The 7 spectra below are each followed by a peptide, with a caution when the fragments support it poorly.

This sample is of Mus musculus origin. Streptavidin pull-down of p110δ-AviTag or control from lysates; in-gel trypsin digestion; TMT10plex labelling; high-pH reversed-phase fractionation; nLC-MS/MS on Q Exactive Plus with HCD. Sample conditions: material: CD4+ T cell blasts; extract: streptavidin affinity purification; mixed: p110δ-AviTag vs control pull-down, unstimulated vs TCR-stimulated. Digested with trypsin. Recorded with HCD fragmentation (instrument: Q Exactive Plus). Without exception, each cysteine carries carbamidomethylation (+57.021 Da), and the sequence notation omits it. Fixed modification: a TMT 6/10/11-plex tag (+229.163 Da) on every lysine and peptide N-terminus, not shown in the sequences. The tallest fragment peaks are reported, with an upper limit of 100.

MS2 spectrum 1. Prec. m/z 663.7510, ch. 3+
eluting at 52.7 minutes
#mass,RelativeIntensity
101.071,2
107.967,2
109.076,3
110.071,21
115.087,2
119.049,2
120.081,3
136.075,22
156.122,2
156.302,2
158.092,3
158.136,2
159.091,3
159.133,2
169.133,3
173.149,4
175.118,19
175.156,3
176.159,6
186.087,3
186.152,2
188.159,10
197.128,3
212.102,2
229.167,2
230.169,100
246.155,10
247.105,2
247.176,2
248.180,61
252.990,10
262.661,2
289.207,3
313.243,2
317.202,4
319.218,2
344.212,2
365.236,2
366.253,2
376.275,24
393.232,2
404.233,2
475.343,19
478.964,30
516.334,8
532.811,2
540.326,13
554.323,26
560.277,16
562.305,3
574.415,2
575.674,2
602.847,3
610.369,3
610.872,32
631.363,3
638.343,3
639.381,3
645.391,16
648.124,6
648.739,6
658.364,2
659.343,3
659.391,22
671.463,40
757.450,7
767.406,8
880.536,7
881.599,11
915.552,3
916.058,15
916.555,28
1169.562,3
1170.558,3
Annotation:
376.275 y1
475.343 y2
574.415 y3
671.463 y4
881.599 y6
317.202 b1
404.233 b2
562.305 b4
554.323 b7 2+
602.847 b8 2+
659.391 b9 2+
757.450 b11 2+
289.207 a1
230.169 tag ion
Candidates, best first:
* SSGTSTKPLPVVK with an M+1 precursor, probability 0.99

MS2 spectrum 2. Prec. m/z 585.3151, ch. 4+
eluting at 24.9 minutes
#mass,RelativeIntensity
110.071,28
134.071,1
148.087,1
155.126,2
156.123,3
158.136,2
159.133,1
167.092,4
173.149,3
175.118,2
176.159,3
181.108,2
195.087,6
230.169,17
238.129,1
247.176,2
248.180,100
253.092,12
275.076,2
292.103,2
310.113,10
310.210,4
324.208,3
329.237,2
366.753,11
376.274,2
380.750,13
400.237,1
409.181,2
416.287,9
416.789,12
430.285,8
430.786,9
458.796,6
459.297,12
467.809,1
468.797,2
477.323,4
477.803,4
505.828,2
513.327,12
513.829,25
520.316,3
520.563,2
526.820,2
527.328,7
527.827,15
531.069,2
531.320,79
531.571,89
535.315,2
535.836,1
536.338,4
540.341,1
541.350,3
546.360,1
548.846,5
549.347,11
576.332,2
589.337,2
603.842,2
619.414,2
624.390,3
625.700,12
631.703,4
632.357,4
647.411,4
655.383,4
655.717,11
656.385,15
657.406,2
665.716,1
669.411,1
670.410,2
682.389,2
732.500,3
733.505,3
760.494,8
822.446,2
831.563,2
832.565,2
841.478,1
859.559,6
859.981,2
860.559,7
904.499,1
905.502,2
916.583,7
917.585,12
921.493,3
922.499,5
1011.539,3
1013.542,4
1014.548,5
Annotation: none made
Candidates, best first: none found

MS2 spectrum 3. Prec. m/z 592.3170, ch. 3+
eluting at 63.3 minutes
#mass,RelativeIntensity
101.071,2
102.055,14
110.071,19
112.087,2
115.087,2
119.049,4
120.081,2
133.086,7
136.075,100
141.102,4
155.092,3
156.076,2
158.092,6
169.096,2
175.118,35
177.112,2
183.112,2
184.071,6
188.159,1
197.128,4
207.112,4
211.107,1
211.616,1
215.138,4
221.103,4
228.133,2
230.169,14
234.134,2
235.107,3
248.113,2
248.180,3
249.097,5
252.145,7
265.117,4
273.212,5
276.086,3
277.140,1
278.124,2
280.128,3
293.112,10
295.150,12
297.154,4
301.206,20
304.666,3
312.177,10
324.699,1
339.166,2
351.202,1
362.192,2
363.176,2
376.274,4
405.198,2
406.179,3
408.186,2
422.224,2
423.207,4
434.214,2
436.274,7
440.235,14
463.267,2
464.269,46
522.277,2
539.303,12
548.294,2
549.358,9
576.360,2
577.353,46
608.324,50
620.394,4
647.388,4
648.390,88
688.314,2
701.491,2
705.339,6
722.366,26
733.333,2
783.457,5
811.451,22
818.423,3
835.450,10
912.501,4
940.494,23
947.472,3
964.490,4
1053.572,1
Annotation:
175.118 y1
312.177 y2
440.235 y3
539.303 y4
608.324 y5
304.666 y5 2+
722.366 y6
835.450 y7
964.490 y8
301.206 b1
464.269 b2
577.353 b3
648.390 b4
811.451 b5
940.494 b6
1053.572 b7
158.092 y1-NH3
295.150 y2-NH3
422.224 y3-H2O
423.207 y3-NH3
522.277 y4-NH3
705.339 y6-NH3
818.423 y7-NH3
947.472 y8-NH3
273.212 a1
436.274 a2
549.358 a3
620.394 a4
783.457 a5
912.501 a6
141.102 internal-S(-18.01)V-CO
156.076 internal-NS(-18.01)-CO
169.096 internal-S(-18.01)V
184.071 internal-NS(-18.01)
207.112 internal-AY-CO
228.133 internal-LN
235.107 internal-AY
265.117 internal-YE-CO
293.112 internal-YE
297.154 internal-LNS(-18.01)
434.214 internal-S(-18.01)VQH
101.071 immonium Q
102.055 immonium E
110.071 immonium H
112.087 immonium R-NH3
136.075 immonium Y
230.169 tag ion
Candidates, best first:
* AYIAYELNS(-18.01)VQHR, probability 0.90

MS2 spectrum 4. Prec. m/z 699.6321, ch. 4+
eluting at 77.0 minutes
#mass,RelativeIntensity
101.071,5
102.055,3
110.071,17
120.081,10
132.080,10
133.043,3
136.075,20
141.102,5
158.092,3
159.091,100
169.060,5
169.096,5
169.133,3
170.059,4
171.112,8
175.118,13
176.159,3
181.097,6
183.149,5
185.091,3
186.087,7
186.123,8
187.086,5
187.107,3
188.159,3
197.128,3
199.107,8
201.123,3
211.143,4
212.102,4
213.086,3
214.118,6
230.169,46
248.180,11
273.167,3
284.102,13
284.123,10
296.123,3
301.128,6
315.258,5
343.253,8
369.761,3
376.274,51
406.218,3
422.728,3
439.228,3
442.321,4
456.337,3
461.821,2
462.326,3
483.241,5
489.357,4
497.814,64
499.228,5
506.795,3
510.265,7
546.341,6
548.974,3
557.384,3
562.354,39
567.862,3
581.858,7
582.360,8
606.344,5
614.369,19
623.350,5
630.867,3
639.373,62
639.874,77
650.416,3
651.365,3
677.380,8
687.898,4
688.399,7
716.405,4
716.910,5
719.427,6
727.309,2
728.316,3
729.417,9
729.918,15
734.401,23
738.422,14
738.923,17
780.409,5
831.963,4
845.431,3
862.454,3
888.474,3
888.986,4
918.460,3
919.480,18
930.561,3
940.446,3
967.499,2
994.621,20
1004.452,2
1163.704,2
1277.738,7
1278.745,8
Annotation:
376.274 y1
562.354 y2
677.380 y3
734.401 y4
862.454 y5
919.480 y6
994.621 b7
497.814 b7 2+
546.341 b8 2+
581.858 b9 2+
1277.738 b10
639.373 b10 2+
687.898 b11 2+
738.422 b12 2+
888.474 b14 2+
273.167 y2-NH3 2+
845.431 y5-NH3
422.728 y5-H2O 2+
650.416 b4-NH3
729.417 b12-H2O 2+
141.102 internal-PA-CO
158.092 internal-GQ-CO
169.096 internal-PA
171.112 internal-PT-CO
181.097 internal-PT-H2O
183.149 internal-PL-CO
185.091 internal-DP-CO
186.087 internal-GQ
186.123 internal-NV-CO
199.107 internal-PT
211.143 internal-PL
213.086 internal-DP
214.118 internal-NV
284.123 internal-DPA
301.128 internal-WN
499.228 internal-PTWN
101.071 immonium Q
159.091 immonium W
230.169 tag ion
582.360 b9 2+ isotope
639.874 b10 2+ isotope
688.399 b11 2+ isotope
729.918 b12-H2O 2+ isotope
738.923 b12 2+ isotope
1278.745 b10 isotope
Candidates, best first:
* ARPLVLDPADPTWNVGQGDWK with an M+2 precursor, probability 0.98

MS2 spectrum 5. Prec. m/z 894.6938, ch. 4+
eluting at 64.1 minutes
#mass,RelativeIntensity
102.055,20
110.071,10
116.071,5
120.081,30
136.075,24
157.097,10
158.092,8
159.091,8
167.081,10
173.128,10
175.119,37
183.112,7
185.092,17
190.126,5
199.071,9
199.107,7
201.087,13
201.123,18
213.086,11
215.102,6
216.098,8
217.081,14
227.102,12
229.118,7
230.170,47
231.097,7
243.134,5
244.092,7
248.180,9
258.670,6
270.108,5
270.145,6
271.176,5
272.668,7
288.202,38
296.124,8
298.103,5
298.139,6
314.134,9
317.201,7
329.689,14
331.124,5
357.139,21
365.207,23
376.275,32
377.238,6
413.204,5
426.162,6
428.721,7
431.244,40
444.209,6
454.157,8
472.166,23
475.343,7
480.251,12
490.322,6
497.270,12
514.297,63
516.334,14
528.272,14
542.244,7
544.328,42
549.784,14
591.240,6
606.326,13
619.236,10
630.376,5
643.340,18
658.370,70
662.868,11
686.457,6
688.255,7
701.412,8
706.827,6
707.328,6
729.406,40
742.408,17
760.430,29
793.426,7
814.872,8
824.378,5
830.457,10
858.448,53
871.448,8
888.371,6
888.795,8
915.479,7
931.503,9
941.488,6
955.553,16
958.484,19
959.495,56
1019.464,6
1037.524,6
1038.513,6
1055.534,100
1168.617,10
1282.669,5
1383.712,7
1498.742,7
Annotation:
175.119 y1
288.202 y2
514.297 y4
643.340 y5
742.408 y6
871.448 y7
958.484 y8
1055.534 y9
528.272 y9 2+
1168.617 y10
1282.669 y11
1383.712 y12
1498.742 y13
317.201 b1
431.244 b3
544.328 b4
658.370 b5
729.406 b6
858.448 b7
959.495 b8
158.092 y1-NH3
271.176 y2-NH3
497.270 y4-NH3
1037.524 y9-H2O
1038.513 y9-NH3
941.488 b8-H2O
516.334 a4
630.376 a5
701.412 a6
830.457 a7
931.503 a8
157.097 internal-PS-CO
167.081 internal-PS-H2O
173.128 internal-SL-CO
183.112 internal-SL-H2O
185.092 internal-PS
199.071 internal-DT-H2O
199.107 internal-TP
201.087 internal-AE
201.123 internal-SL
213.086 internal-ET-H2O
215.102 internal-VD
216.098 internal-TN
217.081 internal-DT
227.102 internal-EP
229.118 internal-EV
231.097 internal-ET
243.134 internal-EL
296.124 internal-PSE-H2O
314.134 internal-PSE
331.124 internal-DTN
357.139 internal-PSGD
413.204 internal-PSEV
444.209 internal-DTNL
472.166 internal-PSGDD
542.244 internal-PSEVE
619.236 internal-PSGDDF
102.055 immonium E
120.081 immonium F
230.170 tag ion
Candidates, best first:
* SGGINAETPSGDDFSLSLVDTNLPSEVEPELR with an M+1 precursor, probability 0.99

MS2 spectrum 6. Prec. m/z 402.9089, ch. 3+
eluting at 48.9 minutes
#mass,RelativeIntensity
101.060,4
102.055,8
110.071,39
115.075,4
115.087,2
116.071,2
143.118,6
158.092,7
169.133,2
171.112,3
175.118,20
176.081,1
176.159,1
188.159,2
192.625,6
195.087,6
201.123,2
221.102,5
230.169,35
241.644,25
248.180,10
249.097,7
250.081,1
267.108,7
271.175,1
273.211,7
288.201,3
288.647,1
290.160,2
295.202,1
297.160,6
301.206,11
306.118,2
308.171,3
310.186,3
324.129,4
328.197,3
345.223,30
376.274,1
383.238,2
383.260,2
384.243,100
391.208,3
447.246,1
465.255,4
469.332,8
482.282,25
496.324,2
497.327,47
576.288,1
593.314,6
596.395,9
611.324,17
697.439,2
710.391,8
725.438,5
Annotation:
175.118 y1
288.201 y2
345.223 y3
482.282 y4
241.644 y4 2+
611.324 y5
710.391 y6
301.206 b1
384.243 b2
497.327 b3
596.395 b4
725.438 b5
158.092 y1-NH3
271.175 y2-NH3
328.197 y3-NH3
465.255 y4-NH3
593.314 y5-H2O
297.160 y5-H2O 2+
273.211 a1
469.332 a3
697.439 a5
143.118 internal-GI-CO
171.112 internal-GI
195.087 internal-HG
249.097 internal-EH-H2O
267.108 internal-EH
306.118 internal-EHG-H2O
308.171 internal-HGI
324.129 internal-EHG
102.055 immonium E
110.071 immonium H
230.169 tag ion
Candidates, best first:
* AT(-18.01)LVEHGIR, probability 0.90

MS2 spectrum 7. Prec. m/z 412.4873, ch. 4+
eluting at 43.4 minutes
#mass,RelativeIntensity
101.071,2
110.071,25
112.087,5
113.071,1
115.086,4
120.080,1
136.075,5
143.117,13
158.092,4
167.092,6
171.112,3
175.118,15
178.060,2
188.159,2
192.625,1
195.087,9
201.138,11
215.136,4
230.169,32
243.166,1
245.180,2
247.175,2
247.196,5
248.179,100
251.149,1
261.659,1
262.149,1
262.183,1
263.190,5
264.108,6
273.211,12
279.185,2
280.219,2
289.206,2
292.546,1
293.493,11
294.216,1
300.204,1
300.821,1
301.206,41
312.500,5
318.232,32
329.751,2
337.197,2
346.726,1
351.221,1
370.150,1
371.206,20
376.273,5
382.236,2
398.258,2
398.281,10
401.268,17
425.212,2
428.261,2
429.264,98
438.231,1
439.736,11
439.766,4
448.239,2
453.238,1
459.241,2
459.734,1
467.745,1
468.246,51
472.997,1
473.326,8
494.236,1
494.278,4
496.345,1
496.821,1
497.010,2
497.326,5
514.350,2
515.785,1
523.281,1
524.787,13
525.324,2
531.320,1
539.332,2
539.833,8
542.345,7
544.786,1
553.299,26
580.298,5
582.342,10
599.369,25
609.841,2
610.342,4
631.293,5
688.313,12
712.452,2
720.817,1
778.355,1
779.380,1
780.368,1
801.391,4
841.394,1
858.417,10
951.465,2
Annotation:
376.273 y1
610.342 y3
468.246 y6 2+
524.787 y7 2+
553.299 y8 2+
609.841 y9 2+
429.264 b2
542.345 b3
599.369 b4
712.452 b5
459.241 y6-H2O 2+
459.734 y6-NH3 2+
515.785 y7-H2O 2+
544.786 y8-NH3 2+
525.324 b3-NH3
582.342 b4-NH3
401.268 a2
514.350 a3
101.071 immonium Q
230.169 tag ion
Candidates, best first:
* QALGLPNNSM(+15.99)K, probability 0.75